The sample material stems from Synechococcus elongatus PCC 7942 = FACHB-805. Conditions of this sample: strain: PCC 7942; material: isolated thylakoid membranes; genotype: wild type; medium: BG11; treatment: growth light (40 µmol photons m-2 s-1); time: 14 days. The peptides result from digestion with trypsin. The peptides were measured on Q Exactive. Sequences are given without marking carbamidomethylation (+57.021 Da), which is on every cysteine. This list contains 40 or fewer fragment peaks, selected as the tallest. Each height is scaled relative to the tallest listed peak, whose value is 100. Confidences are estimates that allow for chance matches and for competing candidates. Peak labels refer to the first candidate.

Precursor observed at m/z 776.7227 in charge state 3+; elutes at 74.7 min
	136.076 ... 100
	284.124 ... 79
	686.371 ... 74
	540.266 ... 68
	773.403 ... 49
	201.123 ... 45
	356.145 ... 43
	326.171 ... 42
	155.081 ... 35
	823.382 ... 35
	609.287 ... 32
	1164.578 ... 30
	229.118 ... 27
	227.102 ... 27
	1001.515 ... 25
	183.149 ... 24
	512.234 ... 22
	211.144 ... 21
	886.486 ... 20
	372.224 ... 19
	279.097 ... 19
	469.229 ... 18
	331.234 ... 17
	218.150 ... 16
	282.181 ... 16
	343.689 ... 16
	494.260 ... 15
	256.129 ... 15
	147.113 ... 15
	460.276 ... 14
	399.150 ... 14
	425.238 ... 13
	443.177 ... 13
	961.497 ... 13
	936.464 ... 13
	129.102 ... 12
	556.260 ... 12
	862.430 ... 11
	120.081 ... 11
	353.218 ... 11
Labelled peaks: 147.113 -> y1 | 218.150 -> y2 | 331.234 -> y3 | 460.276 -> y4 | 686.371 -> y6 | 343.689 -> y6^2+ | 773.403 -> y7 | 886.486 -> y8 | 1001.515 -> y9 | 229.118 -> b2 | 326.171 -> b3 | 512.234 -> b5 | 609.287 -> b6 | 936.464 -> b9 | 1164.578 -> b11 | 129.102 -> y1-18 | 201.123 -> a2 | 155.081 -> int PG | 183.149 -> int PL-28 | 211.144 -> int PL | 227.102 -> int EP | 279.097 -> int YD | 284.124 -> int PGE | 356.145 -> int PEE | 399.150 -> int DPGE | 425.238 -> int PLDV | 443.177 -> int SPEE | 469.229 -> int PEEL | 494.260 -> int PGEPL | 540.266 -> int PLDVD | 136.076 -> imm Y
Assignment: IDPGEPLDVDIYDLSPEELAK, near certain, 99%
Modified residues: none
Formula: C104H162N22O38
Explained intensity: 87%
Bonds covered: 14 of 20
Protein: Glutamine synthetase (Synpcc7942_2156, Q31L83)
Specificity: one end was not made by the enzyme